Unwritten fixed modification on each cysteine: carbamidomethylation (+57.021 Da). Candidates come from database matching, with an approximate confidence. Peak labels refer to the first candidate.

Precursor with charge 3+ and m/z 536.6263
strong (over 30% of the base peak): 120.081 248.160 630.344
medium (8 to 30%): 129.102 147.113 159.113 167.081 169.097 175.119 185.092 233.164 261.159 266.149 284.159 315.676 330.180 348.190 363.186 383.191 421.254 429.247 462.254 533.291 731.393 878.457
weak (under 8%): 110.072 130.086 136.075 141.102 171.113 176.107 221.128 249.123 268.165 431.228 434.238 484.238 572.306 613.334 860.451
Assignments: imm(F) = 120.081, y1-H2O = 129.102, y1-NH3 = 130.086, PA-CO internal = 141.102, y1 = 147.113, PS-H2O internal = 167.081, PA internal = 169.097, AV internal = 171.113, PS internal = 185.092, FT-CO internal = 221.128, a2 = 233.164, y2 = 248.160, FT internal = 249.123, b2 = 261.159, SVP-H2O internal = 266.149, PAV internal = 268.165, SVP internal = 284.159, y6++ = 315.676, b3-H2O = 330.180, b3 = 348.190, y3 = 363.186, PAVD internal = 383.191, b4-H2O = 429.247, FSVP internal = 431.228, y4 = 462.254, PAVDT internal = 484.238, y5 = 533.291, y11-H2O++ = 572.306, b6-H2O = 613.334, y6 = 630.344, y7 = 731.393, y8-H2O = 860.451, y8 = 878.457
Putative peptide: LFSVPSVFTPAVDTK
Estimated confidence: 99%
Not ruled out: none
Modified residues: none; Elemental formula: C76H118N16O22; Monoisotopic mass: 1606.8607 Da; Mass error: -2.2 ppm; Cleavages seen: 10 of 14; Protein: Cytoplasmic tRNA 2-thiolation protein 2 (CTU2, Q2VPK5); Organism: Homo sapiens; Precursor neutral mass: 1606.857 Da; Residues whose order the peaks leave open: L1-F2, V4-V7

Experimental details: The sample under study is from Homo sapiens. enzyme=trypsin. Precursor fragmentation: HCD.